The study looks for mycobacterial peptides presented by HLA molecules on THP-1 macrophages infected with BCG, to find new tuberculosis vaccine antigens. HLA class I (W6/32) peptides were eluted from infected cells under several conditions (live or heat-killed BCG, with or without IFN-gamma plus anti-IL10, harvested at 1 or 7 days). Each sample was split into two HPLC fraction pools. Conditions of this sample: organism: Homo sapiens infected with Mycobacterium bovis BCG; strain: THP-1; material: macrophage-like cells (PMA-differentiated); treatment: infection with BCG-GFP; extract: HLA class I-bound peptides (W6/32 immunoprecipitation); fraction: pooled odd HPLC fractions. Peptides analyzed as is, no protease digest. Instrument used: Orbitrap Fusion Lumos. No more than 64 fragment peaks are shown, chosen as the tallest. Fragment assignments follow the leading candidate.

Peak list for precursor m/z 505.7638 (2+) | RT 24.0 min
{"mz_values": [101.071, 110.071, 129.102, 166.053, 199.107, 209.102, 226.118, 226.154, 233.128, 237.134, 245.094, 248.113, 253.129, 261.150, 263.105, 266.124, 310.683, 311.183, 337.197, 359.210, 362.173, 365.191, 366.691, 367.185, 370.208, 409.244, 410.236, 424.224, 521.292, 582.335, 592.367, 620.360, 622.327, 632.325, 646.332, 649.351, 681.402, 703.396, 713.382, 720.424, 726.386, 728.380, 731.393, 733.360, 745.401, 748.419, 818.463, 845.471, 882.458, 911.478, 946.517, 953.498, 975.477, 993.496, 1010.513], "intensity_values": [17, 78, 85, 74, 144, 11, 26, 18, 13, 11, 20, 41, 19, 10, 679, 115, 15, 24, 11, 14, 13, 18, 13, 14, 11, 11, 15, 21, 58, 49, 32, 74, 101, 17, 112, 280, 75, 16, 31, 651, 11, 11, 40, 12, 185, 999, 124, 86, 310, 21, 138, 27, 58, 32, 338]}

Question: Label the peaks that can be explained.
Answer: a2 (101.071), immonium H (110.071), y1 (166.053), y2-CH4SO (199.107), internal-AH (209.102), internal-HV (237.134), y2-H2O (245.094), b3-H2O (248.113), b5++ (261.150), y2 (263.105), b3 (266.124), a4 (337.197), y3 (362.173), b4 (365.191), b5 (521.292), y5-CH4SO (582.335), b6-NH3 (632.325), y5 (646.332), b6 (649.351), y6-CH4SO (681.402), a7 (720.424), y6-NH3 (728.380), b7-NH3 (731.393), y6 (745.401), b7 (748.419), y7-CH4SO (818.463), b8 (845.471), y7 (882.458), y8 (953.498), parent (1010.513)

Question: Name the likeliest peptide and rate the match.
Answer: GAHVRQVPM[Oxidation] 99%

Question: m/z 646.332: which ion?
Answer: The peak at m/z 646.332 is the ion y5, which here means the last 5 residues (RQVPM), charge 1+.